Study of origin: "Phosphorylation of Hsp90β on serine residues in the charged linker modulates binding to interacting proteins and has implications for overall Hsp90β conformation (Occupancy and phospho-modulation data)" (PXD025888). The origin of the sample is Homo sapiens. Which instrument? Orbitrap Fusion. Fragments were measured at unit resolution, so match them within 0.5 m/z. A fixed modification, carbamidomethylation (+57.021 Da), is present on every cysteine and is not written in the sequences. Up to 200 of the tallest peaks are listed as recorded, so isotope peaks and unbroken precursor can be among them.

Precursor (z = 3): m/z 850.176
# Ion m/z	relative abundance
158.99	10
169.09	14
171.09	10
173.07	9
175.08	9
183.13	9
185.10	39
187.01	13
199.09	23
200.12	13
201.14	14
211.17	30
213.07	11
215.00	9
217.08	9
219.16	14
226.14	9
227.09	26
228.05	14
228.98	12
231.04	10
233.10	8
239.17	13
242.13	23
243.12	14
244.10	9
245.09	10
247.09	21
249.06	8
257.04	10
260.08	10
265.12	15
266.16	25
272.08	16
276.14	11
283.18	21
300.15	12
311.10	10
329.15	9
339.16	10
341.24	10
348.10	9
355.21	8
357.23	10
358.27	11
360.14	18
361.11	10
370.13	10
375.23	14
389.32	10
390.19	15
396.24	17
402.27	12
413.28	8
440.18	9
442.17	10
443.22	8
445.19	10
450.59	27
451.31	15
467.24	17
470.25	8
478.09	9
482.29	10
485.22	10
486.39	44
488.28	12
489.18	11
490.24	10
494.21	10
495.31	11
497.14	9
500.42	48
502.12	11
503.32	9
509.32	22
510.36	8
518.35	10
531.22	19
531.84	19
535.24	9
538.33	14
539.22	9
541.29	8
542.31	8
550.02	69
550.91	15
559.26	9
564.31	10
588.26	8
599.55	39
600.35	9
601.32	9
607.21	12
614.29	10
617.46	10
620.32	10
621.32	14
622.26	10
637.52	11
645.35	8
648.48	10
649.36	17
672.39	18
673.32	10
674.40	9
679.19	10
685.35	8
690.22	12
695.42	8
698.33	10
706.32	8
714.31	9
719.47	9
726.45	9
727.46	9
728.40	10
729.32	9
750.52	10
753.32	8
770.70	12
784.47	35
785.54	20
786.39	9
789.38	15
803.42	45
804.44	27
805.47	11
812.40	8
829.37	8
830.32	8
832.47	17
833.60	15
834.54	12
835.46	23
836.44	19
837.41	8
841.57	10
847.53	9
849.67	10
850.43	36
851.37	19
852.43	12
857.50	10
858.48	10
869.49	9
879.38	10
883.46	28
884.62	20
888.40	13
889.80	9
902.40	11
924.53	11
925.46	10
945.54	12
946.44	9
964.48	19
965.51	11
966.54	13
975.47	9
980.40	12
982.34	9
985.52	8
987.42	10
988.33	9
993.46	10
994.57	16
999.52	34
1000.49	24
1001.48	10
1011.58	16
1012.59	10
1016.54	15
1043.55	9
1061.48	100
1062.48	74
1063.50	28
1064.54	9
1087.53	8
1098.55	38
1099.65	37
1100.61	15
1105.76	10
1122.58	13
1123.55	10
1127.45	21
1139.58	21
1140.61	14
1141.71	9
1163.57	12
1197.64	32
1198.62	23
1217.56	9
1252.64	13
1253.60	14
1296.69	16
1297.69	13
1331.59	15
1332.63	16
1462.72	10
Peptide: LPVPQGPNPVVVVLQQVFQLIQK[Label:13C(6)15N(2)]
Est. probability: 98%
Elemental formula: C114[13C]6H198N28[15N]2O30 | Matched intensity: 22% | From protein: Importin-13 (IPO13, O94829) | Position in protein: 668-690
Fragment ions:
b11++: 550.02
b10++: 500.42
b8: 803.42
b12++: 599.55
b11: 1098.55
y6: 784.47
b10: 999.52
b12 or b22++: 1197.64
b2: 211.17
b8 iso1: 804.44
b10 iso1: 1000.49
y4: 509.32
y2: 283.18
y9: 1139.58
y6 iso1: 785.54
y3: 396.24
b13: 1296.69
y8: 1011.58
y2-H2O: 265.12
y9 iso1: 1140.61
y10: 1252.64
b13 iso1: 1297.69
y8 iso1: 1012.59
a2: 183.13
b5: 535.24
y4 iso1: 510.36